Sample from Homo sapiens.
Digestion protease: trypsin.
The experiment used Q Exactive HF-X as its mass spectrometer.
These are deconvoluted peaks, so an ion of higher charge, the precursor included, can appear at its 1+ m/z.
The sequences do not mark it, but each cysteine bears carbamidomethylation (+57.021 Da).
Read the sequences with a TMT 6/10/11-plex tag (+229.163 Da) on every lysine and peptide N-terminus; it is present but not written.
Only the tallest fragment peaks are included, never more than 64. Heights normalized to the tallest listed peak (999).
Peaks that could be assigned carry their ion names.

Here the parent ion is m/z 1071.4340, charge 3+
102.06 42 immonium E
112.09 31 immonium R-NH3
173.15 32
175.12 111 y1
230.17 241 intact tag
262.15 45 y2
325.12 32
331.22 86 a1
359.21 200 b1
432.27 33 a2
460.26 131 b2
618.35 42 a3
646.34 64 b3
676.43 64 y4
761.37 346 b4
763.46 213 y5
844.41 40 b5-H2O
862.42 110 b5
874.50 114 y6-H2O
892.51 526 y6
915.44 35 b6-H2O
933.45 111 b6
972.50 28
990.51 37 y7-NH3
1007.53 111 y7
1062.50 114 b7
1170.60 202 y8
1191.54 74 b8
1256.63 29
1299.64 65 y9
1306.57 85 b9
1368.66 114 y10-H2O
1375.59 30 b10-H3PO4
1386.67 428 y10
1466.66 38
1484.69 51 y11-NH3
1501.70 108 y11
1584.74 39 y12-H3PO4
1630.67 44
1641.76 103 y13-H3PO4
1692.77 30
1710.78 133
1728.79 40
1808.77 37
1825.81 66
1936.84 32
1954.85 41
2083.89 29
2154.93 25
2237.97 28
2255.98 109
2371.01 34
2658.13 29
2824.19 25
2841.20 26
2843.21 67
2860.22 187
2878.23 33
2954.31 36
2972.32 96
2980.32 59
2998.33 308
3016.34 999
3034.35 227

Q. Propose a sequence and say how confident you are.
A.
1) ETWDTAEEDS[+79.9663]GT[+79.9663]DSEYDESGKSR (confidence 99%)

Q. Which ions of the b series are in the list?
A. b1, b2, b3, b4, b5, b6, b7, b8 and b9.